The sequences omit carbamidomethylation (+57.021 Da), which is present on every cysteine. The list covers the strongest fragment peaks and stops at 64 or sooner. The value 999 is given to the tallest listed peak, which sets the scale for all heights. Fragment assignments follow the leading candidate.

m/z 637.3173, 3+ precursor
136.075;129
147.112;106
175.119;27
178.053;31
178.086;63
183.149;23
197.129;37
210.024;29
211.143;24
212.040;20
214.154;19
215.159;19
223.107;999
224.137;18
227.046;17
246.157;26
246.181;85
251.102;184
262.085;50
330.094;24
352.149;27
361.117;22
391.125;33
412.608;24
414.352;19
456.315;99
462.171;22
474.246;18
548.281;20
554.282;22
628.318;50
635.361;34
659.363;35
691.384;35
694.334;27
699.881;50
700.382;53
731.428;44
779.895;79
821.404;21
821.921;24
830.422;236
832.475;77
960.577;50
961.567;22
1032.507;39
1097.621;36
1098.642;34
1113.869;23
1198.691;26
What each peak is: 136.075 immonium Y, 147.112 y1, 183.149 int. PI-CO, 211.143 int. PI, 223.107 a2, 246.181 y2, 251.102 b2, 262.085 int. TC, 352.149 b3, 361.117 int. CEA, 391.125 int. TCE, 456.315 y4, 635.361 y12^2, 699.881 y13^2, 700.382 y13^2 13C, 731.428 y7, 779.895 y14^2, 830.422 y15^2, 832.475 y8, 960.577 y9, 1097.621 y10
Best match: SYTCEATHKTSTSPIVK
Match confidence: 99%
Modified residues: only the fixed ones | Chemical formula: C81H132N22O29S | Theoretical neutral mass: 1908.9251 Da | Precursor mass error: +2.6 ppm | Bond coverage: 11 of 16 | Observed mass: 1908.930 Da | Cleavage: one end was not made by the enzyme | Order not fixed by the main ion series: S1-Y2, A6-T7, S11-S13, P14-I15

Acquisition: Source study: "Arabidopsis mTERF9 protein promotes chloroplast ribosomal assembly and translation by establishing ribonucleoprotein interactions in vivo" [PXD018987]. Origin (species): Arabidopsis thaliana. The proteins underwent trypsin digestion. Instrument used: Q Exactive.